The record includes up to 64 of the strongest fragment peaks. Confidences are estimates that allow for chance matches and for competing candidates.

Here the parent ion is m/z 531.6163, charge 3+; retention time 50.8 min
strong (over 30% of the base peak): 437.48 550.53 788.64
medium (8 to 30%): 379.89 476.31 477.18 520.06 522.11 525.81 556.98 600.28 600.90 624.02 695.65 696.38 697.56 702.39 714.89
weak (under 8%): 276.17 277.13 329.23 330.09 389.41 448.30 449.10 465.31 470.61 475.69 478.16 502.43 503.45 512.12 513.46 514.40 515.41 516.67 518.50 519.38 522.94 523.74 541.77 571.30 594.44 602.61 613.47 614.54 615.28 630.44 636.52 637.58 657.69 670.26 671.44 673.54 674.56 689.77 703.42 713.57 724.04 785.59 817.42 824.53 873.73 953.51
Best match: QAFFPEDKQLLEK (99%)
Modifications: none; Molecular formula: C74H113N17O22; Mass error: +1.5 ppm; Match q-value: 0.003; From protein: EF-hand domain-containing protein (A0A8W8HVX8); Precursor neutral mass: 1591.827 Da; Order taken from the database: Q1-A2, P5-E6, Q9-L11, E12-K13
Fragment annotation:
  550.53 y9++
  437.48 y7++
  697.56 y11++
  702.39 b6-H2O
  624.02 y10++
  379.89 y6++
  476.31 b4-H2O
  714.89 b12-H2O++
  525.81 parent-H2O+++
  630.44 y5
  703.42 b6-H2O isotope
  276.17 y2

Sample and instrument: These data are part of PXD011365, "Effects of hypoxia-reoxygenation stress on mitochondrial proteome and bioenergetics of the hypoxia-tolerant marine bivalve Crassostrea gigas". Organism of origin: Magallana gigas. Experimental condition: material: gill mitochondria. Proteolytic enzyme: trypsin. Which fragmentation method? CID. Fragment masses are of low resolution, good to about 0.5 m/z.